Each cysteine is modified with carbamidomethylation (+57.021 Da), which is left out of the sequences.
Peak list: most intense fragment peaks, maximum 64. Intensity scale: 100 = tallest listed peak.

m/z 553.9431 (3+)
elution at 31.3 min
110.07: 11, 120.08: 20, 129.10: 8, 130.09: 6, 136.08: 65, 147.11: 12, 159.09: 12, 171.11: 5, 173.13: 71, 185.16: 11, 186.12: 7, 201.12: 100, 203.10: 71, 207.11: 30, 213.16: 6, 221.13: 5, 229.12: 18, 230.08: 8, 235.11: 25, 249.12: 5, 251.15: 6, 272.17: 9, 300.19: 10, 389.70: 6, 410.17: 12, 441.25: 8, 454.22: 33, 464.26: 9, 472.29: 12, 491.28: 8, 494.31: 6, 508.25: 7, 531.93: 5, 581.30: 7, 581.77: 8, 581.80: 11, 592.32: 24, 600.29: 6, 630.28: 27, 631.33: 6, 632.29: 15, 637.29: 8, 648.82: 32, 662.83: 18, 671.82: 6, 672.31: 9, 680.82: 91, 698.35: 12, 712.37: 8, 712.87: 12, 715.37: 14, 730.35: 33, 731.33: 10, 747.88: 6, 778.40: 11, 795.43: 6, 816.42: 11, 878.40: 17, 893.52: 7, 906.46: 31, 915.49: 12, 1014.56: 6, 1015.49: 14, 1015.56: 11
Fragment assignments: immonium H = 110.07, immonium Y = 136.08, a2 = 173.13, internal IV-CO = 185.16, b2 = 201.12, internal IV = 213.16, y2 = 272.17, b3 = 300.19, y11^3 = 454.22, y4 = 472.29, y8^2 = 508.25, y9^2 = 581.77, y10-CH4SO^2 = 600.29, y10^2 = 632.29, y11-CH4SO^2 = 648.82, y11-H2O^2 = 671.82, y11-H2O^2 13C = 672.31, y11^2 = 680.82, y12-CH4SO^2 = 698.35, y6 = 715.37, y12^2 = 730.35, y8 = 1015.49
Best candidate: SIVPTM(+15.99)HYQDSLPR
Estimated confidence: high
PTMs: oxidation on M6
Elemental formula: C72H114N20O23S
Calculated monoisotopic mass: 1658.8086 Da
Precursor mass error: -0.7 ppm
Matched intensity: 51%
Backbone bonds with an ion: 8 of 13
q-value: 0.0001
Protein: Carnitine O-palmitoyltransferase 2, mitochondrial (CPT2, P23786)
Species: Homo sapiens
Measured neutral mass: 1658.807 Da

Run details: Sample from Homo sapiens. Cells lysed in RIPA buffer with protease and phosphatase inhibitors; 25 µg protein digested with the iST kit (trypsin, 2 h) on a PreON robot; label-free LC-MS/MS on an Orbitrap Exploris 480. Sample details: material: PBMC-derived macrophages; treatment: IFN-gamma; dose: 10 ng/mL; time: 48 h; medium: RPMI-1640 with 5% human serum and M-CSF. Peptides were produced with trypsin as the protease. The instrument was Orbitrap Exploris 480, and the fragmentation method was HCD.